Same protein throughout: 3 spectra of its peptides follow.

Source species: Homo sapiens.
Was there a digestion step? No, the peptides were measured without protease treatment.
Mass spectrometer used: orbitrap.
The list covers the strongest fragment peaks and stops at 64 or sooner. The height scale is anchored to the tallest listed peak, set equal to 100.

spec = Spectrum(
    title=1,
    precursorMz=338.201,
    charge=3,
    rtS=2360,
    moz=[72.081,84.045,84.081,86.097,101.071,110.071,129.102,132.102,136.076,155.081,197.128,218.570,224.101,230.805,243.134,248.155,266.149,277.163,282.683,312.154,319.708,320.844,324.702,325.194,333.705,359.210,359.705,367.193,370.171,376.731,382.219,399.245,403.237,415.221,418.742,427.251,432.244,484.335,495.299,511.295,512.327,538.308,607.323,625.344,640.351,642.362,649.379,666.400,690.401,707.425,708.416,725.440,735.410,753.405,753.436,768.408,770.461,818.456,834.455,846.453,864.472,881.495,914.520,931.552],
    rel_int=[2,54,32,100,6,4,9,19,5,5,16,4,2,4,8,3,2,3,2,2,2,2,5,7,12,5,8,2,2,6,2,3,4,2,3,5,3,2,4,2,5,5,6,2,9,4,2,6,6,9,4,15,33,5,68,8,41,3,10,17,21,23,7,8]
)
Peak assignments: {"132.102": "y1", "399.245": "b3", "512.327": "b4", "666.400": "b6", "333.705": "b6++", "753.436": "b7", "881.495": "b8", "243.134": "y2-NH3", "382.219": "b3-NH3", "495.299": "b4-NH3", "248.155": "b4-NH3++", "649.379": "b6-NH3", "324.702": "b6-H2O++", "325.194": "b6-NH3++", "864.472": "b8-NH3", "432.244": "b8-H2O++", "484.335": "a4", "725.440": "a7", "155.081": "PG internal", "370.171": "PGSQ internal", "84.045": "Q-NH3 immonium", "84.081": "K-NH3 immonium", "86.097": "L/I immonium", "101.071": "Q immonium"}
Match: KNRLPGSQL (0.99)

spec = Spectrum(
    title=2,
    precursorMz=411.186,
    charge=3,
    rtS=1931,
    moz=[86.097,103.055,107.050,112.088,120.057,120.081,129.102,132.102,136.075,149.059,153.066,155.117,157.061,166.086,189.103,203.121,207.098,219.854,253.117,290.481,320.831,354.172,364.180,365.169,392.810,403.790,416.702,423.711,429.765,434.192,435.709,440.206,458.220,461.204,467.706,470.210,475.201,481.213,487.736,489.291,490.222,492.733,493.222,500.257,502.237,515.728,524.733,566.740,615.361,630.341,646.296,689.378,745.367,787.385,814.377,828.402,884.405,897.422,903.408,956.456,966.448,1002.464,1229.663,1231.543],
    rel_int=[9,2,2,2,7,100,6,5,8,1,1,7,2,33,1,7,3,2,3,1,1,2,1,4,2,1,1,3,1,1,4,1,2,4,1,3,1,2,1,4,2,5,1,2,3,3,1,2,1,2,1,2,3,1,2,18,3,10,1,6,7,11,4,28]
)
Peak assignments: {"166.086": "y1", "253.117": "y2", "566.740": "y9++", "502.237": "b4", "630.341": "b5", "745.367": "b6", "490.222": "b8++", "364.180": "b6-H2O++", "828.402": "b7-CH4SO", "481.213": "b8-H2O++", "1002.464": "b9-CH4SO", "524.733": "b9-H2O++", "203.121": "a2", "1231.543": "precursor", "112.088": "R-NH3 immonium", "120.081": "F immonium"}
Match: VMRDKDM(+15.99)SSF (0.98)

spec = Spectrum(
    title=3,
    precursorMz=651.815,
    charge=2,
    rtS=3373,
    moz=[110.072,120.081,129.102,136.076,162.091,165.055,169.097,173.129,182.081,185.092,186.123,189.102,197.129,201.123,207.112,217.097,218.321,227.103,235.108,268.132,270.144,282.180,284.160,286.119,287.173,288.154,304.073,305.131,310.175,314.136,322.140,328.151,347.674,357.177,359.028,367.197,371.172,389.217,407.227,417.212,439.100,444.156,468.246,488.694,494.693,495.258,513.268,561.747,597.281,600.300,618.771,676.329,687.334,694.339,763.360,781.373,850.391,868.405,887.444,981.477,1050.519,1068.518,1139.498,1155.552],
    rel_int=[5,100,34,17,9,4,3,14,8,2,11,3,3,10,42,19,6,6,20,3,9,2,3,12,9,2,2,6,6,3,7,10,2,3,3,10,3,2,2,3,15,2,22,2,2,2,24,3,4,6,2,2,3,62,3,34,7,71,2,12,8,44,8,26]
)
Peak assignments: {"182.081": "y1", "310.175": "y2", "367.197": "y3", "468.246": "y4", "597.281": "y5", "694.339": "y6", "347.674": "y6++", "781.373": "y7", "868.405": "y8", "981.477": "y9", "1068.518": "y10", "1155.552": "y11", "235.108": "b2", "322.140": "b3", "676.329": "y6-H2O", "763.360": "y7-H2O", "850.391": "y8-H2O", "1050.519": "y10-H2O", "217.097": "b2-H2O", "417.212": "b4-H2O", "207.112": "a2", "173.129": "SL-CO internal", "185.092": "SP internal", "186.123": "GK internal", "201.123": "SL internal", "227.103": "PE internal", "270.144": "SSL-H2O internal", "287.173": "TGK internal", "288.154": "SSL internal", "314.136": "SPE internal", "328.151": "PET internal", "513.268": "PETGK internal", "120.081": "F immonium", "136.076": "Y immonium"}
Match: FSSLSSPETGKY (0.99)

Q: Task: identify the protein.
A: Protein prune homolog 2 (PRUNE2, Q8WUY3).